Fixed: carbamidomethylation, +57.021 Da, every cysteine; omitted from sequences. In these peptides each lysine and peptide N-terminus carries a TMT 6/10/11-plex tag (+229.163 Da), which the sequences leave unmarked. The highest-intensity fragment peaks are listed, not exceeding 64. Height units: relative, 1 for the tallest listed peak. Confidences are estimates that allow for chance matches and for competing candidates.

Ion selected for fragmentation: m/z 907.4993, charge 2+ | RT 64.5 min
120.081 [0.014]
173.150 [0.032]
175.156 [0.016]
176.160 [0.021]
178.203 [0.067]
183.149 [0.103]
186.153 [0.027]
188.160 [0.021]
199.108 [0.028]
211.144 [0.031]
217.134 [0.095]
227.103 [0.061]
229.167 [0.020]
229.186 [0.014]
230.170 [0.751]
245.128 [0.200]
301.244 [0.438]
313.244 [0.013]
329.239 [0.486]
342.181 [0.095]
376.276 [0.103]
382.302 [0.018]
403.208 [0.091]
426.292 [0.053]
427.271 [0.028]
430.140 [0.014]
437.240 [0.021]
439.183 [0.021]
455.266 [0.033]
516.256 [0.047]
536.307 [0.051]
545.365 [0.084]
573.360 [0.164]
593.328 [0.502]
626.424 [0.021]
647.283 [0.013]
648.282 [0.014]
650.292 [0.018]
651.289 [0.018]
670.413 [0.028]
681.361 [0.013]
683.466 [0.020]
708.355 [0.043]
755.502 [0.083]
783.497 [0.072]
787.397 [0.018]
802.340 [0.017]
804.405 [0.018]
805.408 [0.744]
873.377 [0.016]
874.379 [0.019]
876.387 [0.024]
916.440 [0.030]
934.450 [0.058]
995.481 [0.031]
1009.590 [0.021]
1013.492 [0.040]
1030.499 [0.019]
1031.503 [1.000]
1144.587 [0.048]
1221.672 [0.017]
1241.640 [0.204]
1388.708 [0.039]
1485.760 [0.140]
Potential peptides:
1) VPFPIPEPDGCK (prob. 99%)
Theoretical neutral mass: 1812.9850 Da | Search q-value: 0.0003 | Observed mass: 1812.984 Da | Order not fixed by the main ion series: none
Fragment ions:
120.081 immonium F
183.149 internal-PI-CO
199.108 internal-PE-CO
211.144 internal-PI
217.134 internal-PF-CO
227.103 internal-PE
230.170 whole tag
245.128 internal-PF
301.244 a(1)
329.239 b(1)
342.181 internal-PFP
376.276 y(1)
426.292 b(2)
430.140 internal-PDGC
437.240 internal-PIPE
439.183 internal-PEPD
455.266 internal-PFPI
516.256 y(7)²⁺
536.307 y(2)
545.365 a(3)
573.360 b(3)
593.328 y(3)
670.413 b(4)
681.361 internal-PFPIPE
708.355 y(4)
755.502 a(5)
783.497 b(5)
787.397 y(5)-H2O
805.408 y(5)
916.440 y(6)-H2O
934.450 y(6)
1009.590 b(7)
1013.492 y(7)-H2O
1031.503 y(7)
1144.587 y(8)
1221.672 b(9)
1241.640 y(9)
1388.708 y(10)
1485.760 y(11)

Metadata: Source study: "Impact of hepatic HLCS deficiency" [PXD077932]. Sampled organism(s): Mus musculus. Experimental condition: run type: fraction series; material: liver; genotype: Hlcs floxed; time: 24 h fasted; tmt mix: eGFP-injected control and iCre-injected Hlcs liver knockout; fraction: 9. The enzyme used for digestion was trypsin. Instrument: Orbitrap Fusion Lumos, HCD.